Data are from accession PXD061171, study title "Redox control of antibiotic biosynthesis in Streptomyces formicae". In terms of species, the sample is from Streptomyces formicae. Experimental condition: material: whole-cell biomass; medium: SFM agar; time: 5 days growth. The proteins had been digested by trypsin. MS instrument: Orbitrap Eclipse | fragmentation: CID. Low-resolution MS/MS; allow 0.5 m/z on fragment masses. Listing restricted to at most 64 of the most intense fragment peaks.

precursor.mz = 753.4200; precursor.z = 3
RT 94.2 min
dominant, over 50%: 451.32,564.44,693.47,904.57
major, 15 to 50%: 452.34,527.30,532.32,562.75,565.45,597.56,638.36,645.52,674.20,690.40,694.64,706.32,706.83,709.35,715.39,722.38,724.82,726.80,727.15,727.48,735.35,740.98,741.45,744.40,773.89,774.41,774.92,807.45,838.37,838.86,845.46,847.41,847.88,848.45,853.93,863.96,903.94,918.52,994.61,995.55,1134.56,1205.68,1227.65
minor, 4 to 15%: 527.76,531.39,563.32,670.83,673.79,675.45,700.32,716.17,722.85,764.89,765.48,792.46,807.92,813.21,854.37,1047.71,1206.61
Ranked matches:
  [+304.2071]-VSLAVAHAASEASDLPLFR, 99%
Chemical formula: C95[13C]7H165N25[15N]2O30
Calculated mass: 2257.2391 Da
Bonds covered: 10 of 18
Protein: Enolase (eno, A0ABY3WSE9)
Residues: 114-132
Species: Streptomyces formicae
Specificity: one end was not made by the enzyme
Order not fixed by the main ion series: V1-A4, H7-A8, S13-D14, P16-R19
Peak identities:
ion	m/z
b8^2+	527.30
y4	532.32
b9^2+	562.75
y5	645.52
b11^2+	670.83
b4	675.45
b12^2+	706.83
b5	774.41
y15^2+	792.46
b14^2+	807.45
b6	845.46
y7	847.41
b15^2+	863.96
y8	918.52
y9	1047.71
y10	1134.56
y11	1205.68
y11 13C	1206.61